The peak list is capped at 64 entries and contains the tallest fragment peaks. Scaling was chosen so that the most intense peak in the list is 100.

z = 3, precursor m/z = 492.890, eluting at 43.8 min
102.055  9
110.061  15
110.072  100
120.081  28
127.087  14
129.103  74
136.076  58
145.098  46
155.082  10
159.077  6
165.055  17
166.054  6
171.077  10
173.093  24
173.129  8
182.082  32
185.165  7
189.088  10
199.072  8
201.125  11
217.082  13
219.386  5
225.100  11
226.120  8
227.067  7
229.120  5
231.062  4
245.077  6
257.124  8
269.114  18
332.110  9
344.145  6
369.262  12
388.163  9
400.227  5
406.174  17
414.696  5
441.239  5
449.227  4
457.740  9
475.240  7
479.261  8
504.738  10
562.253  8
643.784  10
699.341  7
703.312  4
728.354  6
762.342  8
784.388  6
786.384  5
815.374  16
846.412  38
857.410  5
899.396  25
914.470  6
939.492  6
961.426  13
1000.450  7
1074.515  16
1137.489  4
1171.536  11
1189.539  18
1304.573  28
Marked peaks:
* 182.082 = y_1 +Y
* 269.114 = y_2 +S
* 406.174 = y_3 +H
* 699.341 = y_5 +RH
* 846.412 = y_6 +F
* 961.426 = y_7 +D
* 1074.515 = y_8 +L
* 1189.539 = y_9 +D
* 1304.573 = y_10 +D
* 703.312 = y_11++ +T
* 173.093 = b_2 +AT
* 388.163 = y_3-H2O
* 414.696 = y_6-H2O++
* 1171.536 = y_9-H2O
* 643.784 = y_10-H2O++
* 155.082 = b_2-H2O
* 145.098 = a_2
* 189.088 = int TD-CO
* 199.072 = int TD-H2O
* 201.125 = int DL-CO
* 217.082 = int TD
* 225.100 = int HS
* 229.120 = int DL
* 231.062 = int DD
* 332.110 = int TDD
* 344.145 = int DDL
* 441.239 = int FRH
* 110.072 = Imm-H
* 120.081 = Imm-F
* 136.076 = Imm-Y
Ranked matches:
1. ATDDLDFRHHSY 99%
Calculated mass: 1475.6430 Da; From protein: Adipocyte enhancer-binding protein 1 (AEBP1, Q8IUX7); Taxon: Homo sapiens; Observed mass: 1475.648 Da; Residues whose order the peaks leave open: R8-H9

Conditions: The origin of the sample is Homo sapiens. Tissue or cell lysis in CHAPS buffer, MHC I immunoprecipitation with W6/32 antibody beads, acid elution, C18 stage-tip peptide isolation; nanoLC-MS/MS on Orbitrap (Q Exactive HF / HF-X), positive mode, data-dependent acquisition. The spectra come from peptides that were not subjected to protease digestion.